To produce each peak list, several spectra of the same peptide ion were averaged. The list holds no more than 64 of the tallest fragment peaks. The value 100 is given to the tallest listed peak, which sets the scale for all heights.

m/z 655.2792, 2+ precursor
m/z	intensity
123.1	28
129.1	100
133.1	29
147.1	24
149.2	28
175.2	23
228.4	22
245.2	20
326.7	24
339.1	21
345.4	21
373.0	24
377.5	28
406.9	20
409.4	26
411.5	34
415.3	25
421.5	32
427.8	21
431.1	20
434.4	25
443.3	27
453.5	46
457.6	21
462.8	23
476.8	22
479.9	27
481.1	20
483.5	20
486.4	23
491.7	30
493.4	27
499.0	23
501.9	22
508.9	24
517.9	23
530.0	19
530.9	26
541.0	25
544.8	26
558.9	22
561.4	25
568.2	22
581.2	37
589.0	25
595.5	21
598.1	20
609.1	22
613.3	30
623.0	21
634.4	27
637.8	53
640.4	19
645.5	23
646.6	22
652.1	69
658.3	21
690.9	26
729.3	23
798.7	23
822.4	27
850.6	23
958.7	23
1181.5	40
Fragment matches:
147.1 y1
581.2 y4
652.1 y5
326.7 y5(2+)
822.4 y7
411.5 y7(2+)
1181.5 y10
658.3 b6
729.3 b7
129.1 y1-H2O
640.4 b6-H2O
Proposed peptides: {"KDEDAVAC(cam)C(cam)NK": "99%"}
Molecular formula: C50H84N16O21S2; Theoretical neutral mass: 1308.5438 Da; Intensity explained: 24%; Backbone bonds with an ion: 5 of 10

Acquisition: Taxon: Zea mays. Fragmentation | HCD. Expect fragment mass errors of up to 0.5 m/z.